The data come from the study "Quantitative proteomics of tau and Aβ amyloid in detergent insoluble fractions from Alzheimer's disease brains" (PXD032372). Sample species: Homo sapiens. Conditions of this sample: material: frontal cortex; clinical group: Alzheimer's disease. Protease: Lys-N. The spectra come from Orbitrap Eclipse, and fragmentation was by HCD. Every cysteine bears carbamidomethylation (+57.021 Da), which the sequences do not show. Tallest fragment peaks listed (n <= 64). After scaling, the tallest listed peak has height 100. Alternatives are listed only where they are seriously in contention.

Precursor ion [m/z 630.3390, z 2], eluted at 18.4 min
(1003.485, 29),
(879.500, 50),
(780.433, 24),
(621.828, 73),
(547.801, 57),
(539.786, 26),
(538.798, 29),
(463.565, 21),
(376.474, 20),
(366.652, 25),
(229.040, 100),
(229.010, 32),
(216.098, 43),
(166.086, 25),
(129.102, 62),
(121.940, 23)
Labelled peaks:
166.086 → y(1) +F
1003.485 → y(8)
780.433 → b(6)
879.500 → b(7) +V
547.801 → b(9)++ +SQ
538.798 → b(9)-H2O++
621.828 → prec-NH3++
216.098 → SQ internal
Proposed sequence: KKKHEEVSQF
Posterior probability: 90%
Next best: none found
Modifications: none
Calculated mass: 1258.6670 Da
Explained intensity: 52%
Bond coverage: 4 of 9